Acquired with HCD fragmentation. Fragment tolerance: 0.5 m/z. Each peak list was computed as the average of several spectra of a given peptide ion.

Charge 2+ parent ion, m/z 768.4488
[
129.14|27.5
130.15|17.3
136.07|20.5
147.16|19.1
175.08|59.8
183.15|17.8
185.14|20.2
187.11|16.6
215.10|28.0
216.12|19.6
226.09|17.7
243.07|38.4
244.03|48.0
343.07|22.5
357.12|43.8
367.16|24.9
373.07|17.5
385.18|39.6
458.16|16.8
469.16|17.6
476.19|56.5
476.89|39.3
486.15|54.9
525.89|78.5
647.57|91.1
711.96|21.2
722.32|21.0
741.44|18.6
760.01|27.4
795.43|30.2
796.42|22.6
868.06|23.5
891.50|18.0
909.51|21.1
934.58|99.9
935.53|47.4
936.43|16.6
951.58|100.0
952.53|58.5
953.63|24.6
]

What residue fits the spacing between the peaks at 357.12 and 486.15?
A residue mass of 129.04, that of glutamate (E), matches the observed gap of 129.03.

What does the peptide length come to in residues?
Residues: 13.

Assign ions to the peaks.
  175.08 y1
  215.10 a2
  226.09 b2-NH3
  243.07 b2
  357.12 b3
  367.16 y3-H2O
  385.18 y3
  458.16 a4
  469.16 b4-NH3
  476.19 y8++
  486.15 b4
  525.89 y9++
  647.57 y11++
  711.96 y12++
  741.44 y6
  795.43 b7
  951.58 y8
  952.53 y8 13C

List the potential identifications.
LENEVPIVTRPIR (0.99)

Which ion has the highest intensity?
The m/z 951.58 peak is y8, meaning the last 8 residues (PIVTRPIR), charge 1+.

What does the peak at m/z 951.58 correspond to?
The annotation at m/z 951.58 is y8, which stands for the last 8 residues (PIVTRPIR), charge 1+.

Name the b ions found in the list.
b2, b3, b4 and b7.